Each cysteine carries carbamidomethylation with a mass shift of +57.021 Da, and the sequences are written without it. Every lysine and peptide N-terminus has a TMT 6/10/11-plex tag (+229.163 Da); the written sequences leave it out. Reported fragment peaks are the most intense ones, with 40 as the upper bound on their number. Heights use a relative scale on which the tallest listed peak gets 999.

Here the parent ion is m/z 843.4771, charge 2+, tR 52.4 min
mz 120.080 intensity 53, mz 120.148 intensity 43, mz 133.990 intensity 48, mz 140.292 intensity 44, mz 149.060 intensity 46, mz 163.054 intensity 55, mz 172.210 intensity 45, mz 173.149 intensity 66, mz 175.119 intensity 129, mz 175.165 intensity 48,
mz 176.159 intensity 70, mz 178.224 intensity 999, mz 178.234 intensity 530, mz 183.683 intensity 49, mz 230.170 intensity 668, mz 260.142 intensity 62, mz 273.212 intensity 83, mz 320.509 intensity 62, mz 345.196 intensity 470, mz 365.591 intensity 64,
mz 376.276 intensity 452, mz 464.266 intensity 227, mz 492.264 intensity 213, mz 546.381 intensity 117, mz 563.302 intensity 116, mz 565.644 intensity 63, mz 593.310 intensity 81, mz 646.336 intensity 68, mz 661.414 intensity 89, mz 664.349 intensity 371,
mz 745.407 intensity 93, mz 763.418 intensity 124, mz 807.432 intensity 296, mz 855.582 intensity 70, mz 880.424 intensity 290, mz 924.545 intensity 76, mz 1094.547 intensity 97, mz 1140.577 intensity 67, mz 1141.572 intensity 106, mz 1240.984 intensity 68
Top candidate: DFATVYVDAVK (confidence 0.99)
PTMs: only the fixed ones; Chemical formula: C73[13C]8H126N14[15N]2O22; Precursor error: -2.7 ppm; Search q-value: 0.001; Protein: Apolipoprotein A-I (Apoa1, P04639); Protein positions: 36-46; Species: Rattus norvegicus; Observed mass: 1684.940 Da
Ions assigned:
mz 120.080 intensity 53 id imm. F, mz 120.148 intensity 43 id unassigned, mz 133.990 intensity 48 id unassigned, mz 140.292 intensity 44 id unassigned, mz 149.060 intensity 46 id unassigned, mz 163.054 intensity 55 id unassigned, mz 172.210 intensity 45 id unassigned, mz 173.149 intensity 66 id unassigned, mz 175.119 intensity 129 id unassigned, mz 175.165 intensity 48 id unassigned,
mz 176.159 intensity 70 id unassigned, mz 178.224 intensity 999 id unassigned, mz 178.234 intensity 530 id unassigned, mz 183.683 intensity 49 id unassigned, mz 230.170 intensity 668 id intact tag, mz 260.142 intensity 62 id unassigned, mz 273.212 intensity 83 id unassigned, mz 320.509 intensity 62 id unassigned, mz 345.196 intensity 470 id b1+, mz 365.591 intensity 64 id unassigned,
mz 376.276 intensity 452 id y1+, mz 464.266 intensity 227 id a2+, mz 492.264 intensity 213 id b2+, mz 546.381 intensity 117 id y3+, mz 563.302 intensity 116 id b3+, mz 565.644 intensity 63 id unassigned, mz 593.310 intensity 81 id unassigned, mz 646.336 intensity 68 id b4-H2O+, mz 661.414 intensity 89 id y4+, mz 664.349 intensity 371 id b4+,
mz 745.407 intensity 93 id b5-H2O+, mz 763.418 intensity 124 id b5+, mz 807.432 intensity 296 id unassigned, mz 855.582 intensity 70 id unassigned, mz 880.424 intensity 290 id unassigned, mz 924.545 intensity 76 id unassigned, mz 1094.547 intensity 97 id unassigned, mz 1140.577 intensity 67 id b8+, mz 1141.572 intensity 106 id unassigned, mz 1240.984 intensity 68 id unassigned
Another precursor seems to contribute: DFTATDLTEFAAR/2 at m/z 843.93, with 175.119 y1+, 593.310 b3+, 807.432 y7+, 880.424 b6+, 1094.547 y10+

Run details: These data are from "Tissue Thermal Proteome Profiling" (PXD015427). The sample material stems from Rattus norvegicus. The sample was digested using trypsin. The measurements used Q Exactive as the mass spectrometer and HCD for fragmentation.